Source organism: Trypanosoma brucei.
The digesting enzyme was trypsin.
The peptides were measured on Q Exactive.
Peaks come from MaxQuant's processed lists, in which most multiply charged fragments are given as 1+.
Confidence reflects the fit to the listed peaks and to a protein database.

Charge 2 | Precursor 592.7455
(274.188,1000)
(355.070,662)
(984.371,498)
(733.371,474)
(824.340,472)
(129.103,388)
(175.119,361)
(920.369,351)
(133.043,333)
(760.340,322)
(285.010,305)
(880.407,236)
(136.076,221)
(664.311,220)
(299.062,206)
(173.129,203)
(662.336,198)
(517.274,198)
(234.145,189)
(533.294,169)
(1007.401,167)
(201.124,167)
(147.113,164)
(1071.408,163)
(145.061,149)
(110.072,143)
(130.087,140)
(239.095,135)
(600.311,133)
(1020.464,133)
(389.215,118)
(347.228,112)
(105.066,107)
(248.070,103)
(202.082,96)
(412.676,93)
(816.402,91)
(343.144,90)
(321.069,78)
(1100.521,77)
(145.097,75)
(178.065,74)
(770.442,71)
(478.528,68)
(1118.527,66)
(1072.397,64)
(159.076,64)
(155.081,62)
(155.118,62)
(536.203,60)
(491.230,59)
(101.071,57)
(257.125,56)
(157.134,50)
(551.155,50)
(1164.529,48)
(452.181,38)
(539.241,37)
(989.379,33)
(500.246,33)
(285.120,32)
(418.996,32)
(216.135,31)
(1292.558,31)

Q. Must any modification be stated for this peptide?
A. Yes, modified as follows: carbamidomethylation on C3, carbamidomethylation on C4 and oxidation on M5.

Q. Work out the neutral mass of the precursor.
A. 1183.476 Da, found by subtracting 1.00728 from the m/z and multiplying the difference by 2.

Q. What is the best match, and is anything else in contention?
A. LSC[+57.0215]C[+57.0215]M[+15.9949]QDVR
Conf.: very strong, 99%

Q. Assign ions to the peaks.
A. [(175.119, "y1"), (274.188, "y2"), (389.215, "y3"), (517.274, "y4"), (664.311, "y5"), (824.340, "y6"), (412.676, "y6²⁺"), (984.371, "y7"), (1071.408, "y8"), (536.203, "y8²⁺"), (201.124, "b2"), (500.246, "y4-NH3"), (600.311, "y5-CH4SO"), (760.340, "y6-CH4SO"), (920.369, "y7-CH4SO"), (1007.401, "y8-CH4SO"), (343.144, "b3-H2O"), (173.129, "a2"), (101.071, "imm. Q"), (133.043, "imm. C(cam)")]

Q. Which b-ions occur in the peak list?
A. b2.